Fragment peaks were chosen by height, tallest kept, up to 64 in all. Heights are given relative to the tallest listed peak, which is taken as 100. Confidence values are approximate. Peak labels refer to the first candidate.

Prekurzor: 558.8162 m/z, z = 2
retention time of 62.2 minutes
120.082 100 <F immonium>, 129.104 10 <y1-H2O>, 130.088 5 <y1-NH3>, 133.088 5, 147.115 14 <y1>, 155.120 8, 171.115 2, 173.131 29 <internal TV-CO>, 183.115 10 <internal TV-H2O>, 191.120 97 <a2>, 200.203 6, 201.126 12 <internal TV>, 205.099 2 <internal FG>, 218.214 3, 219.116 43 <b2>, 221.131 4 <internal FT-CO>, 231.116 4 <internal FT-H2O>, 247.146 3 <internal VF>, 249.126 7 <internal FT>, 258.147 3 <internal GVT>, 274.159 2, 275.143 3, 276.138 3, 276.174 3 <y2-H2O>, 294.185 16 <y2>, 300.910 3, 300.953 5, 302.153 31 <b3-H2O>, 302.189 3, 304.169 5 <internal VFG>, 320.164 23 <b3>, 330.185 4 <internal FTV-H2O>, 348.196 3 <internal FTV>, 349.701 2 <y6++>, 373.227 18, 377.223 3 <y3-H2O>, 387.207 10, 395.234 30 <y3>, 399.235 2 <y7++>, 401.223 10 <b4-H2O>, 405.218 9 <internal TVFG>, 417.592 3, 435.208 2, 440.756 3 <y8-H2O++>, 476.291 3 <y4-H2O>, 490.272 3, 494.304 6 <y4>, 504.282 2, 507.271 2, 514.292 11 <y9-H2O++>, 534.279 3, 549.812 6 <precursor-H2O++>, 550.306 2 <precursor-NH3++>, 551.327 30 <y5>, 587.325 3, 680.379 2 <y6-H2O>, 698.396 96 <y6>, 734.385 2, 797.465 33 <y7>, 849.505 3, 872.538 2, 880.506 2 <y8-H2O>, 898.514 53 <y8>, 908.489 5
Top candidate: AFTVFGVTFK (confidence 0.99)
Mods: none
Precursor error: +14.6 ppm
Intensity explained: 88%
Bond coverage: 8 of 9
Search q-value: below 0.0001
Observed mass: 1115.618 Da
Stretches of unproven order: A1-F2

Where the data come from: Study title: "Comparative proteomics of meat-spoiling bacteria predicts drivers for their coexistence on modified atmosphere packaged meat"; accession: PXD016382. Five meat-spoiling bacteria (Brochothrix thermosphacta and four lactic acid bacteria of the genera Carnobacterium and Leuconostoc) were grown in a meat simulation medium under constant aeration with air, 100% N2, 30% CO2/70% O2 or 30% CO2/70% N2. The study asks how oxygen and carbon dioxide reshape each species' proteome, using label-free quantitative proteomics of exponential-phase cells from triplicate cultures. Conditions of this sample: material: bacterial cells; medium: meat simulation medium; time: exponential growth phase. Cleavage enzyme: trypsin. Fragmentation by HCD; spectra measured on Q Exactive HF-X.